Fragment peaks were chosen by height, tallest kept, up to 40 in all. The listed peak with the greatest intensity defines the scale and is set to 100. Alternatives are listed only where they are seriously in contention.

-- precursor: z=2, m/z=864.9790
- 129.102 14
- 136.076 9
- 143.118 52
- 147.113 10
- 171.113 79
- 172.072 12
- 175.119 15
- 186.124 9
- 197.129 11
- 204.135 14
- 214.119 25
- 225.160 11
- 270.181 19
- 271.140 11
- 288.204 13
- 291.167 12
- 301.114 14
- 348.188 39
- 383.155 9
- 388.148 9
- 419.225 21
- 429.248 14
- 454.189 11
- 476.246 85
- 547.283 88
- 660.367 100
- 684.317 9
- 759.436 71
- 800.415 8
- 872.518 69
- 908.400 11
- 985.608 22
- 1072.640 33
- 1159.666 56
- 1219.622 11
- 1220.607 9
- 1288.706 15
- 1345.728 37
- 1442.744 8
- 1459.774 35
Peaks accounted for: 660.367 (y8+), 547.283 (y7+), 476.246 (y6+), 171.113 (b2+), 759.436 (y9+), 872.518 (y10+), 1159.666 (y13+), 143.118 (a2+), 348.188 (y4+), 1345.728 (y15+), 1459.774 (y16+), 1072.640 (y12+), 214.119 (internal VN), 985.608 (y11+), 419.225 (y5+), 270.181 (b3+), 1288.706 (y14+), 129.102 (y1-H2O+), 204.135 (y2+), 301.114 (internal NGE), 291.167 (y3+), 172.072 (internal NG), 271.140 (internal VNG), 147.113 (y1+), 388.148 (internal NGES), 186.124 (y2-H2O+), 1442.744 (y16-NH3+)
Putative peptide: AVVNGESSLLVLAGAGSGK, 99%
Mods: none | Molecular formula: C74H129N21O26 | Monoisotopic mass: 1727.9418 Da | Error: +1.0 ppm | Intensity explained: 87% | Backbone bonds with an ion: 17 of 18 | Precursor neutral mass: 1727.943 Da | Order not fixed by the main ion series: A1-V2

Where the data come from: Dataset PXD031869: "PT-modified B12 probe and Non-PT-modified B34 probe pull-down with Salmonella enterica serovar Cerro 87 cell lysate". Sample: Salmonella enterica subsp. enterica serovar Cerro. Conditions of this sample: strain: Cerro 87; material: cell lysate pull-down; medium: LB; treatment: PT-modified DNA probe B12 pull-down. Proteolytic enzyme: trypsin. The experiment used Q Exactive as its mass spectrometer.